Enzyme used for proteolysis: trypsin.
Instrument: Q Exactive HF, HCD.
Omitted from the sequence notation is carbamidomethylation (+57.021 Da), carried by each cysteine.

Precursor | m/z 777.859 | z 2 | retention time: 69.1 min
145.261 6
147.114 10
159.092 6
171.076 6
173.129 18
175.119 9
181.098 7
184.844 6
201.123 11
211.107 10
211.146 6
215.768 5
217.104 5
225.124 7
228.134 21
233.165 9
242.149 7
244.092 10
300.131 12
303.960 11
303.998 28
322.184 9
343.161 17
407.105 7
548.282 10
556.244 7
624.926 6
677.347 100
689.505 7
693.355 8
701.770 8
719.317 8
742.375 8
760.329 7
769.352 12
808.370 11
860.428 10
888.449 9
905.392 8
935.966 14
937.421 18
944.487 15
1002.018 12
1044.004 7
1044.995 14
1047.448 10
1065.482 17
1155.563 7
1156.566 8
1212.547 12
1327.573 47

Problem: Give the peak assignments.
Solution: 175.119 y1, 211.107 b2-NH3, 228.134 b2, 322.184 y2, 343.161 b3, 693.355 y5, 719.317 y11-H2O++, 769.352 parent-NH3++, 808.370 y6, 937.421 y7, 1065.482 y8, 1212.547 y9, 1327.573 y10

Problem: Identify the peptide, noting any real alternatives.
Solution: VQDFQEDEELFR
Confidence: 0.99

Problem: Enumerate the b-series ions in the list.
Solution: b2 and b3.

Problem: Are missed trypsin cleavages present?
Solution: No site was missed.

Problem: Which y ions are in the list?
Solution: y1, y2, y5, y6, y7, y8, y9 and y10.